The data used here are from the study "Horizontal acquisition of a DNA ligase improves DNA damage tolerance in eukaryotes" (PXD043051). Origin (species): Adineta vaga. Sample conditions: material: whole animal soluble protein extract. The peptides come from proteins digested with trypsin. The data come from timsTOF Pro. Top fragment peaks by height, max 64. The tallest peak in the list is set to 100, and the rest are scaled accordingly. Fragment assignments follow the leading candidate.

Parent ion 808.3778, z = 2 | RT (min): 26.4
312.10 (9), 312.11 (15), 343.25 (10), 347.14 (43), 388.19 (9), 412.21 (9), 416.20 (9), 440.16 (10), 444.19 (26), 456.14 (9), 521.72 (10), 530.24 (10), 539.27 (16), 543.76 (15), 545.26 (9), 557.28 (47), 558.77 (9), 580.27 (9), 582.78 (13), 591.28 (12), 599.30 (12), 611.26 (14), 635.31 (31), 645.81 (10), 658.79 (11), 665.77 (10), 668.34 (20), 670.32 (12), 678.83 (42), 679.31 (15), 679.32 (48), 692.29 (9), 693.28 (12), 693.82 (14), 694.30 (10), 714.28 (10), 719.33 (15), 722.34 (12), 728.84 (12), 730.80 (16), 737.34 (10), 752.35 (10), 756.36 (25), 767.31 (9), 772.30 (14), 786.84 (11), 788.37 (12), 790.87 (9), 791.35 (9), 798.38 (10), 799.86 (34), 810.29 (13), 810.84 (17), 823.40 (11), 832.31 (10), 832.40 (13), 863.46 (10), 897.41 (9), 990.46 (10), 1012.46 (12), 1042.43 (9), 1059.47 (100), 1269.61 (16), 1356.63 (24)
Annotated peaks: 347.14 b3, 416.20 a4, 444.19 b4, 521.72 y9-NH3++, 530.24 y9++, 539.27 b5-H2O, 557.28 b5, 591.28 y5, 635.31 y11++, 670.32 y12-NH3++, 678.83 y12++, 679.32 y12++ isotope, 719.33 y6, 799.86 precursor-NH3++, 897.41 b8, 1042.43 y9-NH3, 1059.47 y9, 1269.61 y11, 1356.63 y12
Plausible peptides:
#1 MQSPIPDQQQNDSK | 0.90
Molecular formula: C65H106N20O26S; Explained intensity: 49%